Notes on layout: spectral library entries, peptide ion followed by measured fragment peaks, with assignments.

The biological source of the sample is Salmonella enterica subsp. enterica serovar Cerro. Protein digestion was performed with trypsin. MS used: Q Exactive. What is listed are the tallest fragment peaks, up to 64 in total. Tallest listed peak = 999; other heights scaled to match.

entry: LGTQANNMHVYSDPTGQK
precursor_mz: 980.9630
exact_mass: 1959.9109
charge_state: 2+
mz_values: [147.113,175.118,230.114,257.160,258.144,275.172,332.191,355.162,358.172,384.189,402.198,433.241,452.223,512.280,513.272,530.293,614.354,645.310,679.857,732.349,744.487,748.145,792.906,799.624,802.483,809.578,818.974,819.134,822.565,822.722,835.359,836.290,836.633,837.393,837.903,839.072,872.252,876.885,887.392,895.409,900.824,909.176,916.920,917.422,922.482,939.453,948.919,949.429,967.447,968.438,972.449,994.478,995.497,1066.512,1131.540,1213.530,1230.560,1262.570,1414.627,1415.608,1431.625,1432.633,1491.686,1562.696]
intensity_values: [91,38,33,42,41,34,205,34,35,137,32,53,34,110,51,999,43,32,46,113,32,46,39,49,41,42,78,121,67,71,95,130,44,40,50,111,91,44,37,249,92,119,245,316,41,51,189,328,181,105,127,129,94,115,129,39,39,86,49,45,250,294,102,42]
label: ["y1",null,"internal TQ","y2-H2O","y2-NH3","y2","y3",null,"internal GTQA","internal PTGQ",null,"y4",null,"y5-H2O","y5-NH3","y5",null,"y6",null,"y7",null,null,null,null,null,null,null,null,null,null,"b16-NH3++",null,null,null,null,null,null,null,"y16-NH3++","y8",null,null,null,null,null,null,null,"b9-H2O","b9",null,"precursor-NH3++","y9",null,"b10","y10",null,null,"y11","b13-NH3",null,"b13","b13 isotope",null,null]
Assignment confidence: 99%

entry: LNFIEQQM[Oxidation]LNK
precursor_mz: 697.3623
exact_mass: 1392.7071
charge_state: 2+
mz_values: [101.071,104.054,110.072,120.081,129.103,130.086,136.076,147.113,157.134,167.081,173.128,175.119,183.113,195.077,200.139,201.123,211.108,223.108,226.119,228.134,233.165,234.124,259.075,261.156,262.119,276.102,326.172,330.182,358.175,368.156,374.240,375.203,443.267,457.138,457.277,458.309,475.150,515.191,521.276,573.332,649.331,656.327,656.832,688.339,688.827,713.395,714.881,760.364,777.392,789.409,824.422,842.436,888.428,902.490,906.436,955.516,1019.516,1102.573,1103.585,1118.559,1129.651,1133.633,1134.619,1166.578]
intensity_values: [134,122,263,308,273,97,120,125,114,84,126,135,184,123,93,75,193,99,77,999,221,98,98,175,96,40,71,158,40,92,40,481,105,92,93,118,95,38,96,98,72,78,97,175,65,66,67,89,109,272,77,211,70,72,352,93,153,38,70,96,90,63,76,97]
label: ["immonium Q","immonium M",null,"immonium F","y1-H2O","y1-NH3",null,"y1",null,null,null,null,null,null,"a2",null,"b2-NH3",null,null,"b2",null,"internal NF-CO",null,"y2","internal NF","internal QM[Oxidation]",null,null,"b3-NH3",null,"y3","b3",null,null,"y4-CH4SO",null,null,null,"y4",null,"y5",null,null,null,null,"y6-CH4SO",null,"y6-NH3","y6",null,null,"y7-CH4SO","y7-H2O",null,"y7","y8-CH4SO","y8",null,null,null,null,null,null,"y9"]
Assignment confidence: 99%

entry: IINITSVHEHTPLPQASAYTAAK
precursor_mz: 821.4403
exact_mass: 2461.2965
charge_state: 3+
mz_values: [175.118,183.149,199.180,200.139,218.150,226.119,227.176,228.134,267.108,289.187,297.155,325.186,329.181,341.218,366.178,386.161,390.234,426.307,454.304,504.262,553.298,554.259,615.317,624.338,649.836,652.337,691.319,711.366,728.890,763.379,782.397,792.365,803.516,861.425,888.464,890.453,910.459,913.452,918.446,954.985,975.484,996.004,1001.490,1002.495,1005.012,1005.993,1007.516,1019.487,1062.044,1109.564,1110.059,1118.569,1144.590,1201.635,1217.650,1219.650,1227.645,1229.629,1245.659,1318.663,1319.690,1437.746,1455.772,1498.797]
intensity_values: [91,133,999,325,155,185,410,318,91,93,105,96,53,687,90,51,167,57,51,471,107,104,53,110,113,57,170,198,80,52,350,107,155,152,55,95,140,55,114,109,53,98,125,183,281,167,875,130,159,113,184,311,55,130,487,92,51,239,92,241,209,51,236,91]
label: [null,null,"a2","y2-H2O","y2","internal PQ","b2","internal IN","internal HE","y3","internal PQA",null,"internal NIT","b3","internal VHE",null,"y4","a4","b4","y10++","y5",null,null,"y6",null,null,null,"y7",null,null,"y8",null,null,"y16++",null,null,"y9",null,null,null,null,"y19-H2O++",null,null,"y19++",null,"y10",null,null,"y21-H2O++","y21-NH3++","y21++",null,null,"y12",null,"b11-H2O",null,"b11",null,null,"y14-H2O",null,null]
Assignment confidence: 99%

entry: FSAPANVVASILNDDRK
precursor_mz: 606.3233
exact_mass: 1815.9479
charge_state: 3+
mz_values: [129.102,136.076,141.102,162.091,169.097,175.119,186.087,186.123,189.102,207.113,214.118,217.097,235.107,240.134,245.130,263.139,283.140,285.156,288.134,290.145,303.214,313.188,354.214,380.702,382.208,418.241,425.250,436.219,453.245,481.275,504.613,522.269,533.269,535.286,552.314,565.809,621.334,622.317,630.285,632.298,637.288,639.342,647.307,672.364,687.342,707.887,708.385,756.412,756.914,760.395,791.931,792.431,811.432,827.428,873.475,903.454,960.511,1002.522,1013.544,1031.546,1130.618,1229.702,1230.681,1343.740]
intensity_values: [69,37,191,151,238,106,69,148,37,384,105,999,174,129,67,220,523,99,229,39,245,38,268,59,442,245,69,68,91,137,115,64,84,83,102,87,98,57,38,65,37,66,398,85,68,77,82,221,248,410,37,124,64,65,144,85,412,77,80,720,472,63,60,95]
label: ["y1-H2O",null,"internal AP-CO",null,"internal AP",null,"internal AN","internal NV-CO",null,"a2","internal NV","b2-H2O","b2","internal APA",null,null,"internal PAN","internal ANV","b3-H2O",null,"y2","internal NVV",null,"y6++","internal PANV","y3",null,null,null,"internal PANVV","y14+++",null,"y4",null,"internal PANVVA","y10++",null,null,"y5-NH3",null,null,null,"y5","y12++","b7","y13++","y13++ isotope","y14++","y14++ isotope","y6","y15++",null,null,null,"y7",null,"y8",null,"y9-H2O","y9","y10",null,null,"y12"]
Assignment confidence: 99%

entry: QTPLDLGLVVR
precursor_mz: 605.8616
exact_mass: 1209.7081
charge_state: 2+
mz_values: [84.045,84.081,86.097,87.045,87.056,89.060,99.056,101.071,102.055,110.072,120.081,129.066,129.103,130.065,130.086,131.070,132.081,133.086,136.076,140.071,147.113,157.098,157.134,159.092,175.119,177.113,183.149,184.108,185.092,185.165,187.087,200.140,201.124,202.120,207.113,211.144,212.103,213.160,217.098,230.112,230.132,235.108,258.124,288.203,321.177,326.170,329.160,491.310,522.305,543.361,621.373,656.446,696.329,697.333,734.454,771.472,809.417,810.415,880.446,881.454,884.561,951.476,952.490,981.608]
intensity_values: [102,130,999,685,76,295,130,66,88,175,497,73,157,98,60,79,102,305,279,127,103,57,56,100,330,96,206,216,212,295,235,71,54,103,166,75,237,74,59,61,149,76,286,53,82,191,132,87,58,181,101,209,111,171,61,206,53,112,52,170,100,73,248,331]
label: ["immonium Q-NH3",null,"immonium L/I",null,null,null,null,"a1",null,null,null,null,null,null,null,null,null,null,null,null,null,null,null,null,"y1",null,null,null,null,null,null,null,null,"a2",null,null,"b2-H2O",null,null,"b2",null,null,null,null,null,"internal PLD",null,"y9++",null,"y5",null,"y6",null,null,null,"y7",null,null,null,null,"y8",null,null,"y9"]
Assignment confidence: 99%

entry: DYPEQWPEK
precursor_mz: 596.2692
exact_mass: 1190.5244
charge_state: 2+
mz_values: [84.045,84.081,85.040,86.097,88.040,101.072,102.055,110.072,120.081,127.087,129.102,130.086,136.076,143.118,146.060,147.113,155.118,157.133,159.092,171.112,173.128,175.119,183.113,185.056,185.128,185.165,191.081,199.108,201.123,206.081,209.104,218.150,219.116,226.119,227.103,228.134,233.092,235.144,244.129,244.166,247.110,251.102,254.150,258.143,263.138,276.156,279.098,329.190,355.161,355.200,373.208,457.224,513.243,541.239,542.252,559.286,670.323,675.334,687.343,714.372,788.408,816.379,817.394,913.438]
intensity_values: [45,426,71,617,46,82,54,210,161,50,546,226,509,136,64,387,57,170,77,58,133,101,54,29,72,60,86,187,75,51,56,59,135,49,272,28,61,158,44,50,88,999,26,91,103,52,55,26,281,31,358,478,59,125,65,138,60,43,112,57,56,138,60,235]
label: ["immonium E-H2O","immonium K-NH3",null,null,"a1","immonium Q","immonium E",null,null,null,"y1-H2O","y1-NH3","immonium Y",null,null,"y1",null,null,"immonium W",null,null,null,null,null,null,null,null,"internal PE-CO",null,null,null,null,null,null,"internal PE",null,null,null,null,null,null,"a2",null,"y2-H2O",null,"y2","b2",null,"internal PEQ","y3-H2O","y3","y7++",null,"internal PEQW",null,"y4","y5-NH3",null,"y5",null,null,"y6",null,"y7"]
Assignment confidence: 99%